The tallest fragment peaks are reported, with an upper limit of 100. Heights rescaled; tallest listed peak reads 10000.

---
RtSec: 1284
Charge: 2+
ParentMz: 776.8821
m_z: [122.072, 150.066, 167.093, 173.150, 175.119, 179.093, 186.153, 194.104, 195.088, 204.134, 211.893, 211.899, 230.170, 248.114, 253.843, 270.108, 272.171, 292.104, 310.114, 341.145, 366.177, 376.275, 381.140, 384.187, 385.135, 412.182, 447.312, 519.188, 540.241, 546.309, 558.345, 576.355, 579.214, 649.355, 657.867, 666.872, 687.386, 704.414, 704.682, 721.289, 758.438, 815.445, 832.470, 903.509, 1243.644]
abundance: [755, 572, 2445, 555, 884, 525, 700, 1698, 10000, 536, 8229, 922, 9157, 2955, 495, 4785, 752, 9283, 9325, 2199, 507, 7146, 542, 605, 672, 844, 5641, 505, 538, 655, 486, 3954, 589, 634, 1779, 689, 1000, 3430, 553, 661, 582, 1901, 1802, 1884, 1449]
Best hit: HGDPGDAAQQEAK[TMT6plex] [0.99]
Formula: C61[13C]4H102N19[15N]O24; Calculated monoisotopic mass: 1551.7480 Da; Precursor mass error: +1.0 ppm; Matched intensity: 75%; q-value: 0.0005; Protein match: Programmed cell death protein 5 (Pdcd5, P56812); Position in protein: 21-33; Precursor neutral mass: 1551.750 Da
Fragment annotation:
mz,ion
376.28,y_1
447.31,y_2
576.36,y_3
704.41,y_4
832.47,y_5
903.51,y_6
1243.64,y_10
195.09,b_2
310.11,b_3
579.21,b_6
721.29,b_8
558.35,y_3-H2O
687.39,y_4-NH3
815.45,y_5-NH3
292.10,b_3-H2O
167.09,a_2
270.11,int. GDP
341.15,int. PGDA
385.14,int. DPGD
412.18,int. PGDAA
540.24,int. PGDAAQ
230.17,tag ion

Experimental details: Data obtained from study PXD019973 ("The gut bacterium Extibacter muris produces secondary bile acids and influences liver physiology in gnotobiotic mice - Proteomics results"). The biological material was derived from Mus musculus. Recorded for this sample: material: liver. Protease: trypsin. MS instrument: Q Exactive HF.